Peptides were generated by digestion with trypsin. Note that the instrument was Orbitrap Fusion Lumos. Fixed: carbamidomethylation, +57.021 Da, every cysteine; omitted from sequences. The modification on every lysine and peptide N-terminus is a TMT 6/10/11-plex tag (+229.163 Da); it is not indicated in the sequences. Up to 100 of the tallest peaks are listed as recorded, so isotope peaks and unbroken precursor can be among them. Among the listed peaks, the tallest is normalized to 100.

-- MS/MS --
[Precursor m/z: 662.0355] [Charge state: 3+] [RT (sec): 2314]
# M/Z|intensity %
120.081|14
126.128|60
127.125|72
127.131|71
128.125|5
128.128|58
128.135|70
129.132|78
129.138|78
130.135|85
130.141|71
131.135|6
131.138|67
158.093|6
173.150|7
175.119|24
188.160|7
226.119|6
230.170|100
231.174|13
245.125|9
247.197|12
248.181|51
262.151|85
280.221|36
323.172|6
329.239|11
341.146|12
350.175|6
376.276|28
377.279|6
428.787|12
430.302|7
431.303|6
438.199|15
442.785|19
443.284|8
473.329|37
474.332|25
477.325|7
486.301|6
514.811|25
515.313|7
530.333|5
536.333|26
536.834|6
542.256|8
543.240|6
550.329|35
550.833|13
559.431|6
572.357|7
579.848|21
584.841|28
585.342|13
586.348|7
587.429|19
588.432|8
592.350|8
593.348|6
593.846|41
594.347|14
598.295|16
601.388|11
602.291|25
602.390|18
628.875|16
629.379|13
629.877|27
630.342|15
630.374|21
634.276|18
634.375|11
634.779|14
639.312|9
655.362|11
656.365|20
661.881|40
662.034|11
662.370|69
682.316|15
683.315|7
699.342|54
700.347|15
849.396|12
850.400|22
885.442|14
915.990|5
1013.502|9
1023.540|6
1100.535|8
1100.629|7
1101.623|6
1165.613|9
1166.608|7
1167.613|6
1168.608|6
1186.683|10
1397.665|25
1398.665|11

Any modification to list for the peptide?
No, none to report.

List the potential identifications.
KPAESGASVPPQDSR
Probability correct: 99%

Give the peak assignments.
* 175.12 = y1+
* 262.15 = y2+
* 602.29 = y5+
* 699.34 = y6+
* 350.18 = y6++
* 885.44 = y8+
* 1013.50 = y10+
* 1100.54 = y11+
* 1397.67 = y14+
* 587.43 = b1+
* 442.79 = b4++
* 486.30 = b5++
* 514.81 = b6++
* 550.33 = b7++
* 1186.68 = b8+
* 593.85 = b8++
* 158.09 = y1-NH3+
* 245.13 = y2-NH3+
* 682.32 = y6-NH3+
* 542.26 = y11-NH3++
* 584.84 = b8-H2O++
* 634.38 = b9-H2O++
* 559.43 = a1+
* 656.37 = precursor-NH3+++
* 662.03 = precursor+++
* 226.12 = int(PQ)
* 323.17 = int(PPQ)
* 341.15 = int(PQD)
* 438.20 = int(PPQD)
* 230.17 = cleaved tag
* 126.13 = reporter ion
* 127.13 = reporter ion
* 127.13 = reporter ion
* 128.13 = reporter ion
* 128.13 = reporter ion
* 128.14 = reporter ion
* 129.13 = reporter ion
* 129.14 = reporter ion
* 130.14 = reporter ion
* 130.14 = reporter ion
* 131.14 = reporter ion
* 131.14 = reporter ion
* 231.17 = cleaved tag 13C
* 443.28 = b4++ 13C
* 515.31 = b6++ 13C
* 550.83 = b7++ 13C
* 585.34 = b8-H2O++ 13C
* 588.43 = b1+ 13C
* 594.35 = b8++ 13C
* 683.32 = y6-NH3+ 13C
* 700.35 = y6+ 13C
* 1398.67 = y14+ 13C

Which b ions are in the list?
b1, b4, b5, b6, b7 and b8.

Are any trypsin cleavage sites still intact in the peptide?
None were missed.